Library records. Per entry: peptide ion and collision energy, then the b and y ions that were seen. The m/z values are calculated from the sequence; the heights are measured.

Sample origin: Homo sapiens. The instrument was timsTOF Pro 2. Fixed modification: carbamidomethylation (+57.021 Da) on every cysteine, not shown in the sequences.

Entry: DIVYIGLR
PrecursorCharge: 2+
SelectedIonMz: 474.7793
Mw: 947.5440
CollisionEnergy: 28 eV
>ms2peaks
(328.19, 85) "b3"
(345.22, 85) "y3"
(458.31, 452) "y4"
(491.25, 42) "b4"
(604.33, 102) "b5"
(621.37, 443) "y5"
(720.44, 999) "y6"
(833.52, 45) "y7"
END

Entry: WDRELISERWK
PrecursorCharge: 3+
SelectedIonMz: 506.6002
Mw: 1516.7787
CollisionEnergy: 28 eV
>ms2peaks
(245.15, 366) "y3++"
(302.11, 418) "b2"
(309.67, 366) "y4++"
(333.19, 438) "y2"
(350.67, 588) "b5++"
(353.19, 797) "y5++"
(407.22, 418) "b6++"
(409.73, 418) "y6++"
(458.21, 483) "b3"
(489.29, 144) "y3"
(587.26, 555) "b4"
(593.30, 771) "b9++"
(608.84, 999) "y9++"
(618.34, 966) "y4"
(666.36, 607) "y10++"
(700.34, 555) "b5"
(705.37, 927) "y5"
(813.43, 823) "b6"
(818.45, 797) "y6"
(931.54, 431) "y7"
(1060.58, 353) "y8"
END

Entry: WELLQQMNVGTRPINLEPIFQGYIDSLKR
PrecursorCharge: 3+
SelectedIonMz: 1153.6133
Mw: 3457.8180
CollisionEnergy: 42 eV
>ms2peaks
(316.13, 734) "b2"
(429.21, 974) "b3"
(503.33, 594) "y4"
(618.36, 999) "y5"
(718.90, 860) "y12++"
(783.42, 873) "y13++"
(798.41, 544) "b6"
(951.53, 632) "y8"
(1012.03, 544) "b17++"
(1142.57, 569) "b9"
(1159.14, 544) "y20++"
(1436.79, 266) "y12"
END

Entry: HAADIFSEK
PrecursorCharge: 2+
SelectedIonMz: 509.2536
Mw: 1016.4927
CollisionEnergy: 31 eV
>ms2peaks
(209.10, 255) "b2"
(276.16, 218) "y2"
(280.14, 298) "b3"
(363.19, 281) "y3"
(395.17, 341) "b4"
(508.25, 298) "b5"
(510.26, 417) "y4"
(623.34, 238) "y5"
(655.32, 999) "b6"
(738.37, 205) "y6"
(742.35, 218) "b7"
(809.40, 437) "y7"
(871.39, 251) "b8"
(880.44, 546) "y8"
END

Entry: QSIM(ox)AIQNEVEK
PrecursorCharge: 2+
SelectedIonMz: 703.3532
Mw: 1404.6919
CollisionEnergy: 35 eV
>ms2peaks
(504.27, 861) "y4"
(618.31, 999) "y5"
(746.37, 924) "y6"
(859.45, 874) "y7"
(930.49, 624) "y8"
(1077.52, 312) "y9"
END